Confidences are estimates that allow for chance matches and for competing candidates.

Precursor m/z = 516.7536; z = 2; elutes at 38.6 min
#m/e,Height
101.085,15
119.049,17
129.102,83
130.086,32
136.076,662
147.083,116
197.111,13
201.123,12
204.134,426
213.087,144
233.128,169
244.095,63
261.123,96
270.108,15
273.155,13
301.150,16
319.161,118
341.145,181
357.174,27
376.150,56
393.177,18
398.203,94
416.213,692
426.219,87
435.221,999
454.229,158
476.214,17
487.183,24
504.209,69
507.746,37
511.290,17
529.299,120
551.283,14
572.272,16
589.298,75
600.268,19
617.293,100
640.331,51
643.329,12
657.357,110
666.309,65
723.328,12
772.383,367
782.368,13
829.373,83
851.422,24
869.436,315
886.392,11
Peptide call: YPDQLPN[Deamidated]GK (confidence 99%)
Modified residues: deamidation on N7; Theoretical neutral mass: 1031.4924 Da; Mass error: +0.3 ppm; Share of listed intensity explained: 95%; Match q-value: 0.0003
Fragment matches: y2 204.134; y3 319.161; y4 416.213; y5 529.299; y6 657.357; y7 772.383; y8 869.436; y8(2+) 435.221; b2 261.123; b3 376.150; b4 504.209; b5 617.293; b7 829.373; b8 886.392; y1-18 129.102; y1-17 130.086; y3-18 301.150; y4-18 398.203; y6-17 640.331; y8-18 851.422; y8-18(2+) 426.219; b4-17 487.183; b5-17 600.268; a2 233.128; a4 476.214; a5 589.298; p-18(2+) 507.746; internal-PD 213.087; internal-DQ 244.095; internal-PN[Deamidated]G 270.108; internal-PDQ 341.145; internal-DQL 357.174; internal-PDQL 454.229; internal-PDQLP 551.283; internal-PDQLPN[Deamidated] 666.309; imm(Y) 136.076

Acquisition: The protease here was trypsin. These spectra were measured on LTQ Orbitrap Elite.